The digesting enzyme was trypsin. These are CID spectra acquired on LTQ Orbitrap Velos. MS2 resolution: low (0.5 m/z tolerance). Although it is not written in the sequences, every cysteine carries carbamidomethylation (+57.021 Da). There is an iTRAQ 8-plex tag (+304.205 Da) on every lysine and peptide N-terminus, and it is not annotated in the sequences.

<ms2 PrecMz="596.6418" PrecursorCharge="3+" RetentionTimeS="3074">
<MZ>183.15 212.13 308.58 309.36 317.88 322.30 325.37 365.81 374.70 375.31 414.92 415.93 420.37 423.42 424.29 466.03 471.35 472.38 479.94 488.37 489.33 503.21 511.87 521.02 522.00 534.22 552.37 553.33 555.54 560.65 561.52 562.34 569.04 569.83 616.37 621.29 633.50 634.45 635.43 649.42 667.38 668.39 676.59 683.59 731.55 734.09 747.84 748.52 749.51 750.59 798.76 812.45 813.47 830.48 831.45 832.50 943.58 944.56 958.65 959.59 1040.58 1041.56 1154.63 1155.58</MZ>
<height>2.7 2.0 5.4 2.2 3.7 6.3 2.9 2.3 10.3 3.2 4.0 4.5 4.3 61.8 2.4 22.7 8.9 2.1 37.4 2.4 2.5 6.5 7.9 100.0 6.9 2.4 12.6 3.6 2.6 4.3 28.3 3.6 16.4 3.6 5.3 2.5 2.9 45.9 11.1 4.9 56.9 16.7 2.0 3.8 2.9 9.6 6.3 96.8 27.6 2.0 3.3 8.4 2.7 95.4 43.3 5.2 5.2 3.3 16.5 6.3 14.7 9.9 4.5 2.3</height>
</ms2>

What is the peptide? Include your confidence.
DTINPLYDETFR
Confidence in the match: 0.99
Close rivals: -

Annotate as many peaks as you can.
521.02	y_8++
748.52	b_4+
830.48	y_6+
423.42	y_3+
667.38	y_5+
634.45	b_3+ or y_10++
831.45	y_6+ isotope
479.94	b_6++
561.52	b_7++
749.51	b_4+ isotope
668.39	y_5+ isotope
958.65	b_6+
569.04	y_9-H2O++
1040.58	y_8+
552.37	y_4+
1041.56	y_8+ isotope
734.09	b_10++
812.45	y_6-H2O+
322.30	y_2+
959.59	b_6+ isotope
616.37	b_3-H2O+
943.58	y_7+
649.42	y_5-H2O+
1154.63	y_9+
415.93	y_6++
420.37	b_1+
683.59	b_9++
553.33	y_4+ isotope
944.56	y_7+ isotope
731.55	b_4-NH3+
424.29	y_3+ isotope
1155.58	y_9+ isotope

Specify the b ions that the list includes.
b1, b4, b6, b7, b9 and b10.

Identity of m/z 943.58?
m/z 943.58 is y_7+: the last 7 residues (LYDETFR), charge 1+.

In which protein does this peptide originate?
Synaptotagmin-like protein 4 (Sytl4, Q8VHQ7, Rattus norvegicus), residues 419 to 430.

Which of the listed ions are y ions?
y2, y3, y4, y5, y6, y7, y8 and y9.